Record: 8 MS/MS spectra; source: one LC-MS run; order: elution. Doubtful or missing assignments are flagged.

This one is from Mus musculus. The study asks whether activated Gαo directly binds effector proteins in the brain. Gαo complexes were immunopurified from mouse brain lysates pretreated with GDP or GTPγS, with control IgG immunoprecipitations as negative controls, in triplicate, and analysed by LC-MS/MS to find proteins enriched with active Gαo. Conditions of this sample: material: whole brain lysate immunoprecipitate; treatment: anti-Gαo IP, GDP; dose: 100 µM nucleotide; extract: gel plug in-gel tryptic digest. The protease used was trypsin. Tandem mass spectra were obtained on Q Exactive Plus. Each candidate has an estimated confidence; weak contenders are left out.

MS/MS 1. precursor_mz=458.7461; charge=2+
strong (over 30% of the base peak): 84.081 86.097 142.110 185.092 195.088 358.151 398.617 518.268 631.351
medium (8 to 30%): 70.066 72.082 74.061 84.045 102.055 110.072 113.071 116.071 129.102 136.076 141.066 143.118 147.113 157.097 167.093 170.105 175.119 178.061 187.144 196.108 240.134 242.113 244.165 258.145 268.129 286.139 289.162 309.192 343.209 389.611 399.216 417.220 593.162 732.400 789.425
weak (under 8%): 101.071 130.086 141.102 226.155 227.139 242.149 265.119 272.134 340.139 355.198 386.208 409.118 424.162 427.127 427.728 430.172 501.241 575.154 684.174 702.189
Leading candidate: (+26.02)-TGTLTQNR
Confidence: favoured, 80%
Annotation:
mz,ion
74.061,imm T
84.045,imm Q-NH3
86.097,imm L/I
101.071,imm Q
157.097,a2+
175.119,y1+
185.092,b2+
258.145,a3+
268.129,b3-H2O+
272.134,y2-NH3+
286.139,b3+
289.162,y2+
386.208,y7-H2O++
417.220,y3+
501.241,y4-NH3+
518.268,y4+
631.351,y5+
732.400,y6+
789.425,y7+

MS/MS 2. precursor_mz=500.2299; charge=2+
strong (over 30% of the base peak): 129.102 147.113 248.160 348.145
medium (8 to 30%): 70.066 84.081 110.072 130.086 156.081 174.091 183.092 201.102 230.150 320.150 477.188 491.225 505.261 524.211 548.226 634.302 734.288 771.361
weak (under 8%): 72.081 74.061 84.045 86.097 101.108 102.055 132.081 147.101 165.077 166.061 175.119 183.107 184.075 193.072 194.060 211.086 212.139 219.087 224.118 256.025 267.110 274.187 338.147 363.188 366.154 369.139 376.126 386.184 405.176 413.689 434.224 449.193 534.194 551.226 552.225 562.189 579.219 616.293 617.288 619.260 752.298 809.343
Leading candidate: (+42.01)-WHEAADTK
Confidence: probable, 90%
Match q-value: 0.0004
Source protein: Dihydropyrimidinase-related protein 1 (Crmp1, P97427)
Annotation:
mz,ion
74.061,imm T
84.045,imm E-H2O
84.081,imm K-NH3
101.108,imm K
102.055,imm E
110.072,imm H
129.102,y1-H2O+
130.086,y1-NH3+
147.113,y1+
201.102,a1+
230.150,y2-H2O+
248.160,y2+
267.110,internal HE
338.147,internal HEA
348.145,b2-H2O+
363.188,y3+
366.154,b2+
386.184,y7++
434.224,y4+
477.188,b3-H2O+
491.225,parent-H2O++
505.261,y5+
548.226,b4-H2O+
616.293,y6-H2O+
619.260,b5-H2O+
634.302,y6+
734.288,b6-H2O+
752.298,b6+
771.361,y7+

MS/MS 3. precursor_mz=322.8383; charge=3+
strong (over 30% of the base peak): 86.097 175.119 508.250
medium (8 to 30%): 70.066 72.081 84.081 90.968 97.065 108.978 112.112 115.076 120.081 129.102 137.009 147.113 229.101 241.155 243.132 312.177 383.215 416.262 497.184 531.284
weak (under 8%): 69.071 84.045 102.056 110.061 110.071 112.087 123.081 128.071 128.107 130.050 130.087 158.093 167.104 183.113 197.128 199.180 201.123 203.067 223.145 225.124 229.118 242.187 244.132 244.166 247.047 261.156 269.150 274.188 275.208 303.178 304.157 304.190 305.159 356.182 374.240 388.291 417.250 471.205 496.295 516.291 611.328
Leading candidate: (+26.02)-ELSDIAHR
Confidence: favoured, 65%
Annotation:
mz,ion
84.045,imm E-H2O
86.097,imm L/I
102.056,imm E
110.071,imm H
112.087,imm R-NH3
128.071,a1+
158.093,y1-NH3+
175.119,y1+
241.155,a2+
269.150,b2+
312.177,y2+
356.182,b3+
383.215,y3+
471.205,b4+
496.295,y4+
611.328,y5+

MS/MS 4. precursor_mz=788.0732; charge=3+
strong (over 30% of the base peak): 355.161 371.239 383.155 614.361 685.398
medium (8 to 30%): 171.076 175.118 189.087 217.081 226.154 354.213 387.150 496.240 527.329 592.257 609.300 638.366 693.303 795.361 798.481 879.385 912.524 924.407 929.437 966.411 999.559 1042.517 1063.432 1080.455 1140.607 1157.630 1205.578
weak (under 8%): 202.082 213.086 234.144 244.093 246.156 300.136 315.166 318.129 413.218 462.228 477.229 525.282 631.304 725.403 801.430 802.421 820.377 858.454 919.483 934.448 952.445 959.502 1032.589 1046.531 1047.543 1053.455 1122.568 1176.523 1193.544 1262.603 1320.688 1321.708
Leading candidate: SETSPKPW(+15.99)IYGTSNLASGVPVR
Confidence: uncertain, 55%
Competing matches: SETSPKP(+15.99)WIYGTSNLASGVPVR - outside chance, 10%; SETSP(+15.99)KPWIYGTSNLASGVPVR - outside chance, 10%
Positional isomers that this scan does not fully resolve.
Annotation under the best match:
mz,ion
175.118,y1+
189.087,a2+
202.082,internal SN
217.081,b2+
226.154,internal PK
300.136,internal PW(+15.99)
315.166,internal SNL
318.129,b3+
354.213,y3-NH3+
371.239,y3+
387.150,b4-H2O+
413.218,internal PW(+15.99)I
525.282,internal PKPW(+15.99)
527.329,y5+
614.361,y6+
638.366,internal PKPW(+15.99)I
685.398,y7+
798.481,y8+
801.430,internal PKPW(+15.99)IY
912.524,y9+
929.437,b8+
999.559,y10+
1042.517,b9+
1140.607,y12-NH3+
1157.630,y12+
1205.578,b10+
1262.603,b11+
1320.688,y13+

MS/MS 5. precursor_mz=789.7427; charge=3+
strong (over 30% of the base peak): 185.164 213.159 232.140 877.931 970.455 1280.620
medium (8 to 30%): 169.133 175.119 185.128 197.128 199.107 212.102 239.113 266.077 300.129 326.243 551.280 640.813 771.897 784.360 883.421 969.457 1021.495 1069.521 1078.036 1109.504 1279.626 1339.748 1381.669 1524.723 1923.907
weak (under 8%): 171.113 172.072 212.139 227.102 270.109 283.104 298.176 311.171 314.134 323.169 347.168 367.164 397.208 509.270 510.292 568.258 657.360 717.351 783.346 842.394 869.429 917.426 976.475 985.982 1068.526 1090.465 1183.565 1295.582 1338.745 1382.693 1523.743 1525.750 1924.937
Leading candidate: IVLATDPDADRLAVAELQEN(+0.98)GR
Confidence: probable, 90%
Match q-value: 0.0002
Source protein: Glucose 1,6-bisphosphate synthase (Pgm2l1, Q8CAA7)
Annotation:
mz,ion
171.113,internal AV
175.119,y1+
185.128,internal LA
185.164,a2+
213.159,b2+
232.140,y2+
314.134,internal TDP
326.243,b3+
347.168,y3+
717.351,y6+
771.897,y14++
869.429,y16-NH3++
877.931,y16++
917.426,y8+
985.982,y18++
1021.495,y19++
1068.526,b20++
1069.521,y10-H2O+
1078.036,y20++
1525.750,y14-NH3+

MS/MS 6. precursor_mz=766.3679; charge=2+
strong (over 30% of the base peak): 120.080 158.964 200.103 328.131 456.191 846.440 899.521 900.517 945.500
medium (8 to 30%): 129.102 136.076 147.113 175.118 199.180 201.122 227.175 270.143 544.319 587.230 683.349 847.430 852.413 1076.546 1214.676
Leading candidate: C(+39.99)IAQMVSSQAANIR
Confidence: uncertain, 40%
Annotation:
mz,ion
175.118,y1+
200.103,internal AQ
328.131,b3+
456.191,b4+
544.319,y5+
587.230,b5+
846.440,y8+
945.500,y9+
1076.546,y10+

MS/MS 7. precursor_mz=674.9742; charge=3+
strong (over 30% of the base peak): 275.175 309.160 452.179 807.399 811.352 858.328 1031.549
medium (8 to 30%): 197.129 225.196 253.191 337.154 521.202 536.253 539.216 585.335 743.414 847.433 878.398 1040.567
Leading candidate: (+26.02)-YFDSFGDLSSASAIM(+15.99)GNAK
Confidence: uncertain, 40%
Annotation:
mz,ion
309.160,a2+
337.154,b2+
452.179,b3+
521.202,b4-H2O+
536.253,y5+
539.216,b4+
585.335,y6-CH4SO+
807.399,y8+
858.328,b7+

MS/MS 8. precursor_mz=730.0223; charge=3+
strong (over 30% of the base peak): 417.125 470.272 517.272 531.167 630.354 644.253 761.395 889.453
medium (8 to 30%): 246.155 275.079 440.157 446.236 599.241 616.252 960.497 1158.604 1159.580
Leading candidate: C(+39.99)LC(+57.02)NLVLSSPTAQMLAAEAR
Confidence: favoured, 75%
Annotation:
mz,ion
246.155,y2+
275.079,internal C(+57.02)N
417.125,b3+
446.236,y4+
517.272,y5+
531.167,b4+
616.252,a5+
630.354,y6+
644.253,b5+
761.395,y7+
889.453,y8+
960.497,y9+